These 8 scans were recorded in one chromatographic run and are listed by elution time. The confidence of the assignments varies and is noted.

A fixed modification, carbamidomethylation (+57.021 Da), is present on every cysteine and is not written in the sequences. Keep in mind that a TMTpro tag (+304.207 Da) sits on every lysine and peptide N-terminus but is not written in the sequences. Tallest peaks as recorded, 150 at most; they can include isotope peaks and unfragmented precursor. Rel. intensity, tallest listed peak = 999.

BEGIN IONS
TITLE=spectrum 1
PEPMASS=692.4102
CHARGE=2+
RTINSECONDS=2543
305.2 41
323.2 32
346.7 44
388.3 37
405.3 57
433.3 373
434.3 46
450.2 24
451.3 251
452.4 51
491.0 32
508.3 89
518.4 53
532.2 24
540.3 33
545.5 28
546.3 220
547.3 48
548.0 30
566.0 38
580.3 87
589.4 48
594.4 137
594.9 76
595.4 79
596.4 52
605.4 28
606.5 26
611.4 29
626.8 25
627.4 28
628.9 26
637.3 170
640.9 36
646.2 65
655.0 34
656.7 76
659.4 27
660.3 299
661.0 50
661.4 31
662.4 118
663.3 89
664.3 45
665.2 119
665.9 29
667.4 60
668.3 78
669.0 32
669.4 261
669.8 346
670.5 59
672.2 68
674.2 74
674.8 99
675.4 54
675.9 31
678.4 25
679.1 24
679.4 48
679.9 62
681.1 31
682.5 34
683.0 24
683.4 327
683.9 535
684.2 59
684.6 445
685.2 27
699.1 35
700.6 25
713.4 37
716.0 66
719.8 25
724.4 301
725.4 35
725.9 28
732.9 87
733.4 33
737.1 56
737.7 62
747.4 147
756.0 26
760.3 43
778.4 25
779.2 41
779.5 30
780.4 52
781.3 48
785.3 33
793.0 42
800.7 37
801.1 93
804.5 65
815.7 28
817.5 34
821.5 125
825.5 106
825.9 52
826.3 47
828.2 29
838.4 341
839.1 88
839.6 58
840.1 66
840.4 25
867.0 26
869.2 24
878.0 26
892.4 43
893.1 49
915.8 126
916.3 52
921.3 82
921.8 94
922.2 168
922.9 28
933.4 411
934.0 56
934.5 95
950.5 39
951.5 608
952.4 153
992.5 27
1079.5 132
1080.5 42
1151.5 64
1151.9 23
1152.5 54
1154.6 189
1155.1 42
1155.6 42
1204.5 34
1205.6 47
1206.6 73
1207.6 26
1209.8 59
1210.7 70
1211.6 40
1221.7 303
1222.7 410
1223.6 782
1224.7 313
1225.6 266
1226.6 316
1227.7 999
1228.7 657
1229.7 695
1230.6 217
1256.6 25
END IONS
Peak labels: {"451.3": "y1", "580.3": "y2", "637.3": "y3", "724.4": "y4", "838.4": "y5", "951.5": "y6", "546.3": "b2", "660.3": "b3", "747.4": "b4", "933.4": "b6", "821.5": "y5-NH3", "405.3": "a1", "518.4": "a2", "433.3": "b1 or y1-H2O", "683.4": "precursor-H2O++", "452.4": "y1 M+1", "547.3": "b2 M+1", "725.4": "y4 M+1", "952.4": "y6 M+1"}
Call: QLNSGEK [very high]
Precursor mass error: +3.2 ppm
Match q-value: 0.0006
Taxon: Macaca mulatta

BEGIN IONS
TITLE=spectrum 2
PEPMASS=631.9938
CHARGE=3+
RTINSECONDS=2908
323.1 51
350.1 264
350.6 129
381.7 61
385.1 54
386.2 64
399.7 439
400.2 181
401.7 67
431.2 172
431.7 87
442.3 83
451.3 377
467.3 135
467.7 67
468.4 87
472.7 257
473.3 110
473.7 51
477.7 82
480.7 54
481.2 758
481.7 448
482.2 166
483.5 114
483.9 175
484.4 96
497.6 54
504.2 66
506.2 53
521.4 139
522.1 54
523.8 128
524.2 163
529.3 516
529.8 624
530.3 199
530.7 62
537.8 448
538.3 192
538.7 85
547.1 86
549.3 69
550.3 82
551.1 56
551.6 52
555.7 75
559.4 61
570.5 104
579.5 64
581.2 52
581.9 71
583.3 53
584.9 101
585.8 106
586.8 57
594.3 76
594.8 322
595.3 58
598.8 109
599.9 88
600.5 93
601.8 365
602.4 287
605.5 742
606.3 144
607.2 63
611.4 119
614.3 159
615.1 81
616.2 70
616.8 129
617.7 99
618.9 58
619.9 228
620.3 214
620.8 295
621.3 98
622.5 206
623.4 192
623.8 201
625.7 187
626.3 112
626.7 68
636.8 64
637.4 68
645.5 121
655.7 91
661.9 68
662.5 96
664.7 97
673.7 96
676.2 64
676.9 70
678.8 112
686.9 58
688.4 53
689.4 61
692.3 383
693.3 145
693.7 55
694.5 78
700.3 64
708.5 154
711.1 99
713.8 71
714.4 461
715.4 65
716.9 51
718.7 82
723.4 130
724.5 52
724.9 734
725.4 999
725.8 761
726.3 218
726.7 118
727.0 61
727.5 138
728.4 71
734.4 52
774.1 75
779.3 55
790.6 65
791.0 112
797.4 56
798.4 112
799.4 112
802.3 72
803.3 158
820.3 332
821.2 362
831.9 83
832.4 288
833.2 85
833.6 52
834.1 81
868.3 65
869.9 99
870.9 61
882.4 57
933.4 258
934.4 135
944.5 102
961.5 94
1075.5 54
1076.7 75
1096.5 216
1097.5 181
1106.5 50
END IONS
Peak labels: {"504.2": "y4", "605.5": "y5", "692.3": "y6", "820.3": "y7", "933.4": "y8", "467.3": "y8++", "1096.5": "y9", "662.5": "y11++", "442.3": "b1", "798.4": "b4", "399.7": "b4++", "961.5": "b5", "481.2": "b5++", "537.8": "b6++", "601.8": "b7++", "645.5": "b8++", "693.3": "y6 M+1", "934.4": "y8 M+1", "1097.5": "y9 M+1"}
Call: HEQVYIQSTDVDR [very high]
Precursor mass error: +2.3 ppm
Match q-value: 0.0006

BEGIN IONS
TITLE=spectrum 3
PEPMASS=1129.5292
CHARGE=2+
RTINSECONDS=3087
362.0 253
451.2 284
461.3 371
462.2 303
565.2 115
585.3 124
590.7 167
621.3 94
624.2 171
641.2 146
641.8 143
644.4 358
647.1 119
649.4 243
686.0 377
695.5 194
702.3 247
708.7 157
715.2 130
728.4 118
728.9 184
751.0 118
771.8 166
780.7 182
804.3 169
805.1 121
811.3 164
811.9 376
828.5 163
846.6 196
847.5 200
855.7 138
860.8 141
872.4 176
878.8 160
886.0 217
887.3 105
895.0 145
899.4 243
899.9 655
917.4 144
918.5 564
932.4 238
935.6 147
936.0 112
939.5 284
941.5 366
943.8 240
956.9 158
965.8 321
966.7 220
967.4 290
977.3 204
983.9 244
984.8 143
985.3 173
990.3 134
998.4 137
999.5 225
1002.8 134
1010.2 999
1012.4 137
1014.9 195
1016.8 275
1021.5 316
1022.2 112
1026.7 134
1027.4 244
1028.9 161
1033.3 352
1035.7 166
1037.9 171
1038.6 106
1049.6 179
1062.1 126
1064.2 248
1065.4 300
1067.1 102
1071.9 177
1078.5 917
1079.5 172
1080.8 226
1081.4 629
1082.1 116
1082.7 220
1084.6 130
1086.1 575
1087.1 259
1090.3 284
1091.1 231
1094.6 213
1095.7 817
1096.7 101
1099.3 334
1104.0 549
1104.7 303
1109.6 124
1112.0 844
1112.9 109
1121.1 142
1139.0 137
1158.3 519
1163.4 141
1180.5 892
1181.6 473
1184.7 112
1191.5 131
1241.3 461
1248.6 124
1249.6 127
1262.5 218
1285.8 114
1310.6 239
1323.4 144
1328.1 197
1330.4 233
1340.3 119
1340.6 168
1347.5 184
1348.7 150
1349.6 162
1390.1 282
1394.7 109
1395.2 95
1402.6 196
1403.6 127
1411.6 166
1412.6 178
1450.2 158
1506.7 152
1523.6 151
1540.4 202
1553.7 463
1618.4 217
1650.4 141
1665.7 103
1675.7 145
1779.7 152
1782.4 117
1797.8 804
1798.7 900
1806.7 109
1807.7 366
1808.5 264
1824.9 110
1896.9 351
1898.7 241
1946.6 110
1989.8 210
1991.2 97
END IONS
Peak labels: {"451.2": "y1", "695.5": "y3", "1180.5": "y7", "1340.6": "y8", "1411.6": "y9", "1797.8": "y12", "899.9": "y12++", "1896.9": "y13", "461.3": "b2", "847.5": "b5", "918.5": "b6", "1078.5": "b7", "1807.7": "b13", "1523.6": "y10-NH3", "1675.7": "b12-NH3", "1079.5": "b7 M+1", "1181.6": "y7 M+1", "1412.6": "y9 M+1", "1798.7": "y12 M+1"}
Call: GVPCEACPNNCEDK [very high]
Precursor mass error: +0.7 ppm
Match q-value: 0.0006
Taxon: Macaca mulatta

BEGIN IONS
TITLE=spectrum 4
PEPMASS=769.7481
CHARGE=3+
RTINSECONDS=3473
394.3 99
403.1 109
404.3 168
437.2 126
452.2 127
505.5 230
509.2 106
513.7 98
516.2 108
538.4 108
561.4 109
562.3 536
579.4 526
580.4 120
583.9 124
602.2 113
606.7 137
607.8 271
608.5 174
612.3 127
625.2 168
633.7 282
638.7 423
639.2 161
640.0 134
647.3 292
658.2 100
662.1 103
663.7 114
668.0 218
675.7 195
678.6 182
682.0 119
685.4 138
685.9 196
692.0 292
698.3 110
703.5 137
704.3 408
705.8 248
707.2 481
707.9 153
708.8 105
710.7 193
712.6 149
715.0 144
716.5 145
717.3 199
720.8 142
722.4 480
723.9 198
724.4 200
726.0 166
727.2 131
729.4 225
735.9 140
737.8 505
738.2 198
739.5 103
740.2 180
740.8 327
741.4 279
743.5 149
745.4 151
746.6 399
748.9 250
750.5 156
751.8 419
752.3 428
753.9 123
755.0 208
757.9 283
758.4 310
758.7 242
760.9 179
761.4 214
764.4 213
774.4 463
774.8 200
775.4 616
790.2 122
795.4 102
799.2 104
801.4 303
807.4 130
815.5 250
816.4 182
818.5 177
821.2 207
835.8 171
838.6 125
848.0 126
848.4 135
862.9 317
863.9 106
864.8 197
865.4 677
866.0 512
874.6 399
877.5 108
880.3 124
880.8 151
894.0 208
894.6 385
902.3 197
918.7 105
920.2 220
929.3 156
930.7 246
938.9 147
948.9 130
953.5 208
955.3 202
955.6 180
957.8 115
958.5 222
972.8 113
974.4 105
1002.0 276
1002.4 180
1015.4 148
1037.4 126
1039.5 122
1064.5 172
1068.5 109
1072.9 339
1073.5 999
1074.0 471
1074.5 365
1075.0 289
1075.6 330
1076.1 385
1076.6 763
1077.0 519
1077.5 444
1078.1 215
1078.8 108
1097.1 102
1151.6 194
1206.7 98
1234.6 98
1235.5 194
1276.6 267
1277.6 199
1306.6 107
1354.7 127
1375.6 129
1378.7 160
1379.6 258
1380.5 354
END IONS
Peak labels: {"579.4": "y2", "953.5": "y5", "1276.6": "y8", "638.7": "y8++", "958.5": "y14++", "505.5": "b2", "562.3": "b3", "774.4": "b5", "1354.7": "b10", "757.9": "b11++", "865.4": "b13++", "580.4": "y2 M+1", "1277.6": "y8 M+1"}
Call: SLGPDTRPPECVDQK [high]
Precursor mass error: +1.7 ppm
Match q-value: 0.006

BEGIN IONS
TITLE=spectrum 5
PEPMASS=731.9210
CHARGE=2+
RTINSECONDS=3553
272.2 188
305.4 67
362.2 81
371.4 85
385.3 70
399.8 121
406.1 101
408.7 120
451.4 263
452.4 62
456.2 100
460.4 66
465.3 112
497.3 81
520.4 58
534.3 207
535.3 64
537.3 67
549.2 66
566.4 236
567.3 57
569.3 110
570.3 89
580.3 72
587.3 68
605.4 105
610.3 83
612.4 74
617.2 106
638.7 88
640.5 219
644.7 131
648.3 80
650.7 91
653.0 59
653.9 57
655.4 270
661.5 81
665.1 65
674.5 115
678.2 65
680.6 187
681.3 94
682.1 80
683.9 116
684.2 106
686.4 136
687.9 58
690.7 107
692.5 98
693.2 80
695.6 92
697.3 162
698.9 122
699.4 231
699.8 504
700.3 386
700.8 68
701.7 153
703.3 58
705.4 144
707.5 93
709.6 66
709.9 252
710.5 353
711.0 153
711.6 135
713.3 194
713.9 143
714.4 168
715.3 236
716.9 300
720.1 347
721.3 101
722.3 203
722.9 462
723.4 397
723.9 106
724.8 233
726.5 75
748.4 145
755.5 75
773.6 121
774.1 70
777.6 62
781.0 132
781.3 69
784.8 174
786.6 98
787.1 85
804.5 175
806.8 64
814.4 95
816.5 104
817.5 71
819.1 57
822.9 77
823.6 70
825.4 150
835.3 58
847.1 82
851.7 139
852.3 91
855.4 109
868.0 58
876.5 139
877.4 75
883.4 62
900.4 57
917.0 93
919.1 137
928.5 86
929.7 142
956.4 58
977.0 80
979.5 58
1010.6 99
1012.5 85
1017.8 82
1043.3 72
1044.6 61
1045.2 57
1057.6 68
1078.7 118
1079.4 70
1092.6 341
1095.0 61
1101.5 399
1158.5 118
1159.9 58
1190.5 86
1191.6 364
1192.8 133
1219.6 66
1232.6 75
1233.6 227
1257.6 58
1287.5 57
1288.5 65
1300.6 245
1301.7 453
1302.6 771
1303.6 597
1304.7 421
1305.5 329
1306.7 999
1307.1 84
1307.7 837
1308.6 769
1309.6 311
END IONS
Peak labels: {"272.2": "y2", "534.3": "y4", "748.4": "y6", "876.5": "y7", "1101.5": "y9", "362.2": "b1", "587.3": "b3", "715.3": "b4", "816.5": "b5", "929.7": "b6", "1092.6": "b7", "1191.6": "b8", "1288.5": "b9", "569.3": "b3-H2O", "697.3": "b4-H2O", "722.9": "precursor-H2O++", "535.3": "y4 M+1", "877.4": "y7 M+1", "1192.8": "b8 M+1"}
Call: GPQQTLYVPR [high]
Precursor mass error: +0.7 ppm
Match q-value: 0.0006
Taxon: Macaca mulatta

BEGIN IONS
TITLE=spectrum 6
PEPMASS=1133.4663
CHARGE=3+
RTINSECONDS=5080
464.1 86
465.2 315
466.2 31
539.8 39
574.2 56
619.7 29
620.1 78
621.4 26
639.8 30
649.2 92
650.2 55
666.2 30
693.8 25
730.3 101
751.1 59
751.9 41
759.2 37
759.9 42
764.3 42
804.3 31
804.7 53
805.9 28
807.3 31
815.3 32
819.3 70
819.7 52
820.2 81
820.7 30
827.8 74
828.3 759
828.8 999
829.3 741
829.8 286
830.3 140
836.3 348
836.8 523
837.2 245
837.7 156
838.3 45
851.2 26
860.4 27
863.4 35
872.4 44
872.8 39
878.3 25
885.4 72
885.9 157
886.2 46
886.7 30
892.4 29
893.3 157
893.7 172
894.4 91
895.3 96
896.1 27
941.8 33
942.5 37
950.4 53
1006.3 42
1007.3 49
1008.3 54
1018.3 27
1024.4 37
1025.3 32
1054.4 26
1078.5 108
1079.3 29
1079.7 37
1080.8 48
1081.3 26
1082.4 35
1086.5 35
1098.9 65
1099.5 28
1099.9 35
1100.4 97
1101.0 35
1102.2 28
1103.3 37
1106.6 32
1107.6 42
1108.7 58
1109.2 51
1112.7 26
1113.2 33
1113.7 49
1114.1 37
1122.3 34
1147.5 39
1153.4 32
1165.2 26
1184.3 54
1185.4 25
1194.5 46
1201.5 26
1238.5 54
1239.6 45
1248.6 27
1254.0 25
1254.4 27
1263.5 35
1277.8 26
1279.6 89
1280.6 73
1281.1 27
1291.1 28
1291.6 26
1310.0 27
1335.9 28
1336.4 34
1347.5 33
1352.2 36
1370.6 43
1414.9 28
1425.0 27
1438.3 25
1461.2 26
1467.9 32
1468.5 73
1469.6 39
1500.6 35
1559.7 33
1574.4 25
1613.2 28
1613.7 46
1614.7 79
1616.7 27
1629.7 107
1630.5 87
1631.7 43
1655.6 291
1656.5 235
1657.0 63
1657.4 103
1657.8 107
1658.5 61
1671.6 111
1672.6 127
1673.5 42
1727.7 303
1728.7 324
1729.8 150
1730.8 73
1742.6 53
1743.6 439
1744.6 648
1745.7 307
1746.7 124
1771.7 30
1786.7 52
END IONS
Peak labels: {"464.1": "y3", "649.2": "y5", "764.3": "y6", "895.3": "y7", "1024.4": "y8", "1184.3": "y9", "1347.5": "y10", "1655.6": "y13", "828.8": "y13++", "465.2": "b1", "730.3": "b4", "893.3": "b5", "950.4": "b6", "1078.5": "b7", "1238.5": "b8", "1629.7": "b11", "1743.6": "b12", "466.2": "b1 M+1", "896.1": "y7 M+1", "1079.3": "b7 M+1", "1185.4": "y9 M+1", "1239.6": "b8 M+1", "1630.5": "b11 M+1", "1656.5": "y13 M+1"}
Call: CPPAYGQCMM(ox)LNPPNYCEMDGQCER [low] or CPPAYGQCM(ox)MLNPPNYCEMDGQCER [low]
Localization is not certain.
Taxon: Macaca mulatta

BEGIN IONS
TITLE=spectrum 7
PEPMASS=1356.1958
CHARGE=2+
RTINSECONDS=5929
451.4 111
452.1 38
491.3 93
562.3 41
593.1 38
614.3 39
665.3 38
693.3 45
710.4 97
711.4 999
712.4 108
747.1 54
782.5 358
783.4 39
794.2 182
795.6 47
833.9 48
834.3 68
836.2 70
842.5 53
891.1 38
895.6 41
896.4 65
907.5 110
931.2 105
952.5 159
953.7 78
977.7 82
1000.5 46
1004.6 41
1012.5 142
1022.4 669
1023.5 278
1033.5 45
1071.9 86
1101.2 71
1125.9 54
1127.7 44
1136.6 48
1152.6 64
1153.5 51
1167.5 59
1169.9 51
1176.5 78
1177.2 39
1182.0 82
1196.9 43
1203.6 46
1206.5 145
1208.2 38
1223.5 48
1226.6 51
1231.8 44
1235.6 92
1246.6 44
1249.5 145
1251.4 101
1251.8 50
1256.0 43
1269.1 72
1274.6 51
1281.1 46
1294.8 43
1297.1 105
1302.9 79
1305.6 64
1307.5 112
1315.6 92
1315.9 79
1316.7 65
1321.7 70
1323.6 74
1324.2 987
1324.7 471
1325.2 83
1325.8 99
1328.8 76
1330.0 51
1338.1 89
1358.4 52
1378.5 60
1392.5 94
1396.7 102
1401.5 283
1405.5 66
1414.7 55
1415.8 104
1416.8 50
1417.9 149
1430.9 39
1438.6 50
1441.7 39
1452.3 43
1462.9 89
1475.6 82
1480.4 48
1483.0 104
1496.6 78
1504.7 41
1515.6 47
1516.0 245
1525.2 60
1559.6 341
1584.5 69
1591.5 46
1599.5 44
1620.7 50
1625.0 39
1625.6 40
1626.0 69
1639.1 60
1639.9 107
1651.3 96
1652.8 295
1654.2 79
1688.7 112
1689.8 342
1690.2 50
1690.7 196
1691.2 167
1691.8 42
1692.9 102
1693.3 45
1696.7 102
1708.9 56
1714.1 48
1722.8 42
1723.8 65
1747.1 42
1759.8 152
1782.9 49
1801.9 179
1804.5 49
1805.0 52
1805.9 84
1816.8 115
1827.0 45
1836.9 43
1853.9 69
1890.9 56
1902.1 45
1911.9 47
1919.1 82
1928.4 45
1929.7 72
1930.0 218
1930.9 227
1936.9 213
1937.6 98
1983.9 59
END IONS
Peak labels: {"451.4": "y1", "614.3": "y2", "711.4": "y3", "782.5": "y4", "895.6": "y5", "952.5": "y6", "1023.5": "y7", "1152.6": "y8", "1315.6": "y9", "1689.8": "y13", "491.3": "b2", "562.3": "b3", "693.3": "b4", "794.2": "b5", "907.5": "b6", "1022.4": "b7", "1136.6": "b9", "1249.5": "b10", "1396.7": "b11", "1559.6": "b12", "1688.7": "b13", "1759.8": "b14", "1816.8": "b15", "1930.0": "b16", "1911.9": "b16-H2O", "665.3": "a4", "712.4": "y3 M+1", "783.4": "y4 M+1", "953.7": "y6 M+1", "1153.5": "y8 M+1", "1930.9": "b16 M+1"}
Call: ADAMTLDGGLM(ox)YEAGLAPYK [very high]
Precursor mass error: -2.7 ppm
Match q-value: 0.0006

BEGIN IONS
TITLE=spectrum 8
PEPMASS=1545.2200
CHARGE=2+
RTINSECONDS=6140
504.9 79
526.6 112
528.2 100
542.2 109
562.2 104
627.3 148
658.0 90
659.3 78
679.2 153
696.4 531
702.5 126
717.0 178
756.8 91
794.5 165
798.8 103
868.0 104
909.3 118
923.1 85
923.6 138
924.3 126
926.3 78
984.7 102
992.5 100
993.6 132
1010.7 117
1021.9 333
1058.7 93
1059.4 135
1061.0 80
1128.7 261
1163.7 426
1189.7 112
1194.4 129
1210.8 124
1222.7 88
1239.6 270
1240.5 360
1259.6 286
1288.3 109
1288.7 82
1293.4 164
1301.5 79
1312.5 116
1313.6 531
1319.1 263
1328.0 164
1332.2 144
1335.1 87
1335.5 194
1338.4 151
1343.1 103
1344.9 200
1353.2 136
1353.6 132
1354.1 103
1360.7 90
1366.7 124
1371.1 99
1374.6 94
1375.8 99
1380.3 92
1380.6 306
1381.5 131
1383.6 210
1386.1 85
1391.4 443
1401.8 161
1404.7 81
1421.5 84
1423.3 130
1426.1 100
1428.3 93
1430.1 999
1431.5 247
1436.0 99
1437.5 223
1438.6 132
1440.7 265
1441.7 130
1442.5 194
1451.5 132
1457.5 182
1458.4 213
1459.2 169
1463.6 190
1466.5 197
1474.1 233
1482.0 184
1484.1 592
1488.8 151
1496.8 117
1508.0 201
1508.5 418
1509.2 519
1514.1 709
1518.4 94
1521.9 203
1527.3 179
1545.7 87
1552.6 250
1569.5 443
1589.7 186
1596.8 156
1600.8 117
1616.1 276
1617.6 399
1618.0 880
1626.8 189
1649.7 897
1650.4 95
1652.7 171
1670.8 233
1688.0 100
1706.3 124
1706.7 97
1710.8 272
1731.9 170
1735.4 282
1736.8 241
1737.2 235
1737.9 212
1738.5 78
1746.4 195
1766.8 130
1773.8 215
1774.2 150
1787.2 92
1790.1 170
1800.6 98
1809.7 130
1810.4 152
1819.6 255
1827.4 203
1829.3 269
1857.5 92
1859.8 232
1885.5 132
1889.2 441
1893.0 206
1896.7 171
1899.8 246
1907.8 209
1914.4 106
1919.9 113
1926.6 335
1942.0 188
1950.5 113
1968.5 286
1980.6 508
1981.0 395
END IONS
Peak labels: {"696.4": "y5", "1059.4": "y8", "1293.4": "y10", "1380.6": "y11", "1552.6": "y13", "1649.7": "y14", "1736.8": "y15", "794.5": "b4", "923.6": "b5", "1010.7": "b6", "1240.5": "b8", "1353.6": "b9", "1440.7": "b10", "992.5": "b6-H2O", "993.6": "b6-NH3", "1222.7": "b8-H2O", "1381.5": "y11 M+1", "1441.7": "b10 M+1"}
Call: ITFQESETLSPGDSFSTFDTPYCR [high]
Precursor mass error: -1.4 ppm
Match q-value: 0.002
Taxon: Macaca mulatta

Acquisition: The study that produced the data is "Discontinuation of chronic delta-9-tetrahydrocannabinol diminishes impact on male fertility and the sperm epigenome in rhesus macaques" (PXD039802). The sample was taken from Macaca mulatta. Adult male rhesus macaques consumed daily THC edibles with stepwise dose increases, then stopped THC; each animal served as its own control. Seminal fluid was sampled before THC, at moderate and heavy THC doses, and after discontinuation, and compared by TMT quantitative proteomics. Experimental condition: run type: fraction series; material: seminal fluid; mixed conditions: pre-THC, moderate THC, heavy THC and post-discontinuation samples plus pooled reference. Digestion was done with trypsin. Tandem mass spectra were obtained on Orbitrap Fusion. MS2 resolution: low (0.5 m/z tolerance).